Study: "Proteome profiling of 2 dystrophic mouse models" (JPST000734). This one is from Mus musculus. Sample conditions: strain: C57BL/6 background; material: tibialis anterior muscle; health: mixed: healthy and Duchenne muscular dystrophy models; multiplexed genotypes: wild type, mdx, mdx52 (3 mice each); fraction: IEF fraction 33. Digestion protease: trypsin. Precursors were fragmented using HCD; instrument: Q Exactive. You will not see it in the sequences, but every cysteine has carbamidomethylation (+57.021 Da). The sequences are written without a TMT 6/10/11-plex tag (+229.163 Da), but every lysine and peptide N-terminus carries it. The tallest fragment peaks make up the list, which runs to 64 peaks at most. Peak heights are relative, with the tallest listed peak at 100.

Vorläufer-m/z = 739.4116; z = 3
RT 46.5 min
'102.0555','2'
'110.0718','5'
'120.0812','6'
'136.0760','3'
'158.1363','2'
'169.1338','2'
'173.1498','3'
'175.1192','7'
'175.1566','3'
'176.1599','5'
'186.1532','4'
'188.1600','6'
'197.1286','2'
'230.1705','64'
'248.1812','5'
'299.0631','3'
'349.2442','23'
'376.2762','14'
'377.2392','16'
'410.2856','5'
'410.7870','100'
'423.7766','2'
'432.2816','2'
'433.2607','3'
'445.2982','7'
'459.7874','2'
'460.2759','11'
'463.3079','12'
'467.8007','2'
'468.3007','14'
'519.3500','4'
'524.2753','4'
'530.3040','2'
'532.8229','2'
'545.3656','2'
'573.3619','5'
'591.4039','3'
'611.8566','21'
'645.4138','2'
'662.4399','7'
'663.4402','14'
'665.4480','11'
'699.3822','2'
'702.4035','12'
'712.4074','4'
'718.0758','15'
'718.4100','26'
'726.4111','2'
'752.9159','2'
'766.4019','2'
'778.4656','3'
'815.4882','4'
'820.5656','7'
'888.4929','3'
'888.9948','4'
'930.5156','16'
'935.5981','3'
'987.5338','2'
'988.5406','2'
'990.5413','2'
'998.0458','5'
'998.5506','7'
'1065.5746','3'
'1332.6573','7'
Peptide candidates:
  FM[+15.9949]IELDGTEN[+0.9840]KSK - confident, 99%
PTMs: oxidation on M2 and deamidation on N10 | Formula: C89[13C]12H165N18[15N]3O31S | Calculated monoisotopic mass: 2215.2015 Da | Share of listed intensity explained: 73% | Cleavages seen: 9 of 12 | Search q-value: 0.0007 | Order not shown by the fragments: I3-E4, L5-D6, G7-T8
Marked peaks: 102.0555: immonium E | 120.0812: immonium F | 230.1705: whole tag | 349.2442: a1 | 376.2762: y1 | 377.2392: b1 | 410.7870: y3^2 | 445.2982: y2-18 | 459.7874: y4-17^2 | 460.2759: b2-64 | 463.3079: y2 | 468.3007: y4^2 | 524.2753: b2 | 532.8229: y5^2 | 573.3619: b3-64 | 611.8566: y7^2 | 702.4035: b4-64 | 718.0758: prec-64^3 | 718.4100: prec-64^3 iso1 | 766.4019: b4 | 815.4882: b5-64 | 820.5656: y3 | 930.5156: b6-64 | 935.5981: y4 | 987.5338: b7-64 | 988.5406: b7-64 iso1 | 1332.6573: b10-64